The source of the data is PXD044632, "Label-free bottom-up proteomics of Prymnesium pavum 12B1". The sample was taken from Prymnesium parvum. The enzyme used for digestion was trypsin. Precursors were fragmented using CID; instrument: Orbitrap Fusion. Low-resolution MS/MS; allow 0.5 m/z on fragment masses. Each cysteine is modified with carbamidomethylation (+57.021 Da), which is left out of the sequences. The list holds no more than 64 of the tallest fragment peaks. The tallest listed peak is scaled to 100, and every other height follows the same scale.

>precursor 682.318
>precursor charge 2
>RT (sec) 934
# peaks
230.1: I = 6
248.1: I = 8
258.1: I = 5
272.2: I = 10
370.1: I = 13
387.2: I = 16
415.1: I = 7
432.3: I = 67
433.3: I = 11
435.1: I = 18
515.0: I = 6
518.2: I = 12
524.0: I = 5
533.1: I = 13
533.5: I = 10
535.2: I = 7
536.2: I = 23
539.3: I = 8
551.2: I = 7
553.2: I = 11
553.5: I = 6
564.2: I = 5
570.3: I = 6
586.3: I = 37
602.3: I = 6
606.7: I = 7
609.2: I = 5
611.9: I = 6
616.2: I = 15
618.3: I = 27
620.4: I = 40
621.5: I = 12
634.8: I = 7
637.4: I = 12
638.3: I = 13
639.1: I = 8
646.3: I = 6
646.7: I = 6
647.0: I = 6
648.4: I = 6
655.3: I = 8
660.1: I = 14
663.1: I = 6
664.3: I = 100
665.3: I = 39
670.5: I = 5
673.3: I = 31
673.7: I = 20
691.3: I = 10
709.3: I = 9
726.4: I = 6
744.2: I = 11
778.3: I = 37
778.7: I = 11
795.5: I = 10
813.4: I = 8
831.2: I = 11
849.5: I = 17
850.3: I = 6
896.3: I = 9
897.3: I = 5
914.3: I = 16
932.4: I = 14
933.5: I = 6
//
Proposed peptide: AAEDQASASTPSTK
How sure: confident
PTMs: none
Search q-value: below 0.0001
Protein's organism: Prymnesium parvum
Observed mass: 1362.621 Da
Order not fixed by the main ion series: A2-E3, P11-S12, T13-K14
Marked peaks: 248.1 = y2 | 432.3 = y4 | 533.1 = y5 | 620.4 = y6 | 691.3 = y7 | 778.3 = y8 | 849.5 = y9 | 647.0 = y13++ | 272.2 = b3 | 387.2 = b4 | 586.3 = b6 | 744.2 = b8 | 831.2 = b9 | 932.4 = b10 | 230.1 = y2-H2O | 655.3 = b7-H2O | 726.4 = b8-H2O | 813.4 = b9-H2O | 914.3 = b10-H2O | 433.3 = y4 iso1 | 621.5 = y6 iso1 | 933.5 = b10 iso1